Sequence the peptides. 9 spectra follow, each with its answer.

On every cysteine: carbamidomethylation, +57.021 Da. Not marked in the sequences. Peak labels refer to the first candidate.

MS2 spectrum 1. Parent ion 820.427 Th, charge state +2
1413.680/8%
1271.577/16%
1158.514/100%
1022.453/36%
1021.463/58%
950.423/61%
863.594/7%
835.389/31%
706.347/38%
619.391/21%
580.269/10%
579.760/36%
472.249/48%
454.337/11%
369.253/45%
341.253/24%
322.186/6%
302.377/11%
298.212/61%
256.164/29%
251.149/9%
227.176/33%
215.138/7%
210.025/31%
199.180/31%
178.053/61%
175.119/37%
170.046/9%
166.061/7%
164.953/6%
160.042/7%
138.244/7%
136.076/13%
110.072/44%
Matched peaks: imm H at 110.072, imm Y at 136.076, y(1) at 175.119, a(2) at 199.180, b(2) at 227.176, int. LH at 251.149, int. LAA at 256.164, b(3) at 298.212, int. ALH at 322.186, a(4) at 341.253, b(4) at 369.253, y(4) at 472.249, y(10)++ at 579.760, b(6) at 619.391, y(6) at 706.347, y(7) at 835.389, y(8) at 950.423, y(9) at 1021.463, y(10) at 1158.514, y(11) at 1271.577, y(13) at 1413.680
Proposed peptides:
* LLAALHADEAYPAER - confident
Matched intensity: 78%
Bonds covered: 10 of 14
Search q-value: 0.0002

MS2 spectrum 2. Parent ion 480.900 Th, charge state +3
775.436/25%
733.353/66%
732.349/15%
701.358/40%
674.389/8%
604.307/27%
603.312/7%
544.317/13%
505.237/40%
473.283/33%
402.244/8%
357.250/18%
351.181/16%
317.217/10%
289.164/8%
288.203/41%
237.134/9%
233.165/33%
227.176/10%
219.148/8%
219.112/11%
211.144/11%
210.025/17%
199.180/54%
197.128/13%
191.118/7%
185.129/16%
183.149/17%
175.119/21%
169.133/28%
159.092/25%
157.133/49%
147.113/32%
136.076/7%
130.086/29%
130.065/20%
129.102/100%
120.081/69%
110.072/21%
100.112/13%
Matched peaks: imm H at 110.072, imm W at 159.092, y(1) at 175.119, b(2) at 237.134, y(2) at 289.164, y(3) at 402.244, y(4) at 473.283, y(5) at 544.317
Proposed peptides:
* VHTEEDWAAINR - fairly confident
Matched intensity: 14%
Bonds covered: 6 of 11
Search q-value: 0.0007

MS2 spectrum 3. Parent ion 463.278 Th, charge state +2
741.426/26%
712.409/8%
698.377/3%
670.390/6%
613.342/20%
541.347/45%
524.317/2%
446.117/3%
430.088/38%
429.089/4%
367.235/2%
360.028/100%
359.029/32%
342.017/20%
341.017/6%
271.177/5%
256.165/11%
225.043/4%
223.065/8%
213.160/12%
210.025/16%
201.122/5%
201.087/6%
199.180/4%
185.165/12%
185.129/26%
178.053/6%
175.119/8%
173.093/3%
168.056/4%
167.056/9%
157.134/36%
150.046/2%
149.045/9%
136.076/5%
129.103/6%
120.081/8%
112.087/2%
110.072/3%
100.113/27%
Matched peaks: imm R-NH3 at 112.087, a(2) at 157.134, y(1) at 175.119, b(2) at 185.129, b(3) at 256.165, y(5)++ at 271.177, int. PGLV at 367.235, y(5)-NH3 at 524.317, y(5) at 541.347, y(6) at 670.390, y(7) at 741.426
Proposed peptides:
* ALAEPGLVR - confident
Matched intensity: 31%
Bonds covered: 4 of 8
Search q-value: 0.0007

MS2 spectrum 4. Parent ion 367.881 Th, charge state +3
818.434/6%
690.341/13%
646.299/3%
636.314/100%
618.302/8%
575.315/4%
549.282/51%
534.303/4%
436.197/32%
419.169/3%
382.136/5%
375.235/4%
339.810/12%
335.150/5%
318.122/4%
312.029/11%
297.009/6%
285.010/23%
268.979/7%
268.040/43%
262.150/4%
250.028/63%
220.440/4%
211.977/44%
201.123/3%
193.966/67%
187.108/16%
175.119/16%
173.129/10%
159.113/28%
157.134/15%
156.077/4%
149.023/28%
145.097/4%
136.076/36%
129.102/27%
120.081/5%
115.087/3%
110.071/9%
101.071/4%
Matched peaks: a(2) at 157.134, y(1) at 175.119, y(3) at 375.235, y(5) at 575.315, y(6) at 690.341, y(7) at 818.434
Proposed peptides:
* AIVKDEAVTR - fairly confident
Matched intensity: 8%
Bonds covered: 5 of 9
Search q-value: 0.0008

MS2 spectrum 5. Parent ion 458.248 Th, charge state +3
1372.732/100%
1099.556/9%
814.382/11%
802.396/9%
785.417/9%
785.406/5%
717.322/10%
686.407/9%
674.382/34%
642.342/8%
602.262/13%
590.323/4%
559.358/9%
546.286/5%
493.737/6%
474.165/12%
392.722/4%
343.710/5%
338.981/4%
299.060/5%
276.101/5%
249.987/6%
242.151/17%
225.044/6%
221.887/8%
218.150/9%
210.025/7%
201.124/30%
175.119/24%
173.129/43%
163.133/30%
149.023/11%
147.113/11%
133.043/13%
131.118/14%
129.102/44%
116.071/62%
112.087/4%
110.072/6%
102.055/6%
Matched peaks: imm E at 102.055, imm R-NH3 at 112.087, y(1) at 175.119, b(9)++ at 493.737, y(5) at 559.358, y(6) at 674.382, y(7)-H2O at 785.417, b(7) at 814.382, b(10) at 1099.556, p at 1372.732
Proposed peptides:
* RAEGREDTAIVR - fairly confident
Matched intensity: 34%
Bonds covered: 5 of 11
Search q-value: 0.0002

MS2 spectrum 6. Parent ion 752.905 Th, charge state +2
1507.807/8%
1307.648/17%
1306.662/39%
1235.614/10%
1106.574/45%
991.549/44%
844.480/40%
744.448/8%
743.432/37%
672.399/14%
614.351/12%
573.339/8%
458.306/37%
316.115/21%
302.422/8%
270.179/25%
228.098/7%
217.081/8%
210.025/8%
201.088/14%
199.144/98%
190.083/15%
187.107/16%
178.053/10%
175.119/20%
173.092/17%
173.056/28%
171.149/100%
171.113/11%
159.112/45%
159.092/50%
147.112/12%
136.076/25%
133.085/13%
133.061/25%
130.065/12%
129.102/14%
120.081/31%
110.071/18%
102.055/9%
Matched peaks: imm E at 102.055, imm F at 120.081, int. VA at 171.113, a(2) at 171.149, int. DG at 173.056, int. TA at 173.092, y(1) at 175.119, b(2) at 199.144, b(3) at 270.179, y(4) at 458.306, y(5) at 573.339, y(6) at 672.399, y(7) at 743.432, y(8) at 844.480, y(9) at 991.549, y(10) at 1106.574, y(11) at 1235.614, y(12) at 1306.662
Proposed peptides:
* VVAEDFTAVDGIIR - confident
Matched intensity: 63%
Bonds covered: 10 of 13
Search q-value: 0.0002

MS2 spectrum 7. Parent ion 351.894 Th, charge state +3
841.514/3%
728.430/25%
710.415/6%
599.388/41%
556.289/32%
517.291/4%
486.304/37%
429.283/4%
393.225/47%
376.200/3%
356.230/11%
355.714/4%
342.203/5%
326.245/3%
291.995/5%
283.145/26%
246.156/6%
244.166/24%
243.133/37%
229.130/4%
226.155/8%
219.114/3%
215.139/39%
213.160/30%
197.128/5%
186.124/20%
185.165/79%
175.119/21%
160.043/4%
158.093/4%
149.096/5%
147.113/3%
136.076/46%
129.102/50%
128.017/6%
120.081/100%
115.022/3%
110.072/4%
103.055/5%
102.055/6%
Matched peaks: imm E at 102.055, y(1)-H2O at 129.102, y(1) at 147.113, a(2) at 185.165, b(2) at 213.160, y(2)-H2O at 226.155, y(2) at 244.166, b(3) at 326.245, int. VLE at 342.203, y(7)-H2O++ at 355.714, int. LGGK at 356.230, y(4) at 429.283, y(5) at 486.304, y(6) at 599.388, y(7)-H2O at 710.415, y(7) at 728.430, y(8) at 841.514
Proposed peptides:
* IVLELGGKPK - confident
Matched intensity: 44%
Bonds covered: 7 of 9
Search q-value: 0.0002

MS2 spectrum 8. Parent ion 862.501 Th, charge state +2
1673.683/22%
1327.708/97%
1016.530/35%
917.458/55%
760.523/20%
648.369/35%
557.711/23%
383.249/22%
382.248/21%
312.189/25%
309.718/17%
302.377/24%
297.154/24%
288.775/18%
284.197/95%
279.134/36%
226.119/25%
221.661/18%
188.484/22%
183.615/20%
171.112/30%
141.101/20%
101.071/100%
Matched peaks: b(2) at 171.112, b(3) at 284.197, int. LPT at 312.189, y(8) at 917.458, y(9) at 1016.530, y(12) at 1327.708
Proposed peptides:
* IGLLPTLVTTNPDITR - fairly confident
Matched intensity: 42%
Bonds covered: 5 of 15
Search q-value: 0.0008

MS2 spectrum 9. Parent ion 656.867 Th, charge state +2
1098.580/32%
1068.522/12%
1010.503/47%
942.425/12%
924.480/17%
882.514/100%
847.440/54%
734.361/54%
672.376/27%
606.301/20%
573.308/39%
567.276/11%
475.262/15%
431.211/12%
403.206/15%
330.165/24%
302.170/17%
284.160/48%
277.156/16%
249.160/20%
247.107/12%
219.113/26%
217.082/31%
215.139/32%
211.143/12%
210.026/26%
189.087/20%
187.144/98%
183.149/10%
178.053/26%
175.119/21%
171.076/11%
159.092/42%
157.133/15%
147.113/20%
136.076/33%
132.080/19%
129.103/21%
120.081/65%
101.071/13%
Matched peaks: y(1) at 175.119, a(2) at 187.144, b(2) at 215.139, a(3) at 302.170, b(3) at 330.165, y(3) at 403.206, b(4) at 431.211, y(5) at 573.308, y(6) at 672.376, y(8) at 882.514, y(10) at 1098.580
Proposed peptides:
* TLDTPLVGINNR - confident
Matched intensity: 36%
Bonds covered: 7 of 11
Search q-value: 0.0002

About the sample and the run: The digesting enzyme was trypsin. Which instrument? Orbitrap Fusion. The software merged each recognised isotope cluster into one peak at charge 1.